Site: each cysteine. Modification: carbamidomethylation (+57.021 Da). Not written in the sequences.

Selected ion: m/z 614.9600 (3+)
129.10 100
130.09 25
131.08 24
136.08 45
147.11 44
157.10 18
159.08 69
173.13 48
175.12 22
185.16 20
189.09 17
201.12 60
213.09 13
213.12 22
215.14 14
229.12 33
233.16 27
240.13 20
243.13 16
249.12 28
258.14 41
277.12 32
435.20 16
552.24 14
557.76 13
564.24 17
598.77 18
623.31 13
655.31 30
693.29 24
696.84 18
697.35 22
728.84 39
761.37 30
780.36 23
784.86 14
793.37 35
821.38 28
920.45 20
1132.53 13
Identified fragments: y1-H2O at 129.10; y1-NH3 at 130.09; a2 at 131.08; y1 at 147.11; int. GV at 157.10; b2 at 159.08; int. VE-CO at 201.12; int. IE-CO at 215.14; int. VE at 229.12; b3-H2O at 240.13; int. IE at 243.13; int. EF-CO at 249.12; b3 at 258.14; int. EF at 277.12; y3 at 435.20; y4 at 564.24; y9²⁺ at 598.77; y10-CH4SO²⁺ at 623.31; y10²⁺ at 655.31; y5 at 693.29; y11-CH4SO²⁺ at 696.84; y11-CH4SO²⁺ isotope at 697.35; y11²⁺ at 728.84; y12-CH4SO²⁺ at 761.37; b13²⁺ at 784.86; y12²⁺ at 793.37; y6 at 821.38; y7 at 920.45; y9-CH4SO at 1132.53
Best hit: TGVEFIEM(ox)VKEECQK
Chance of being right: 0.99
Modifications: oxidation on M8
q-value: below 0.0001
Protein match: Iron-sulfur cluster assembly protein CyaY (cyaY, B6EP83)
Protein positions: 81-95
Measured neutral mass: 1841.858 Da

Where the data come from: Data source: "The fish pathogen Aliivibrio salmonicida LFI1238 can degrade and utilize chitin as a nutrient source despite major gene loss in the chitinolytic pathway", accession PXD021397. The sample was prepared from Aliivibrio salmonicida LFI1238. Experimental condition: strain: LFI1238; medium: minimal medium with 1% beta-chitin as sole carbon source; time: mid-exponential phase. Enzyme used for proteolysis: trypsin. The instrument in this experiment was Q Exactive; ions were fragmented by HCD.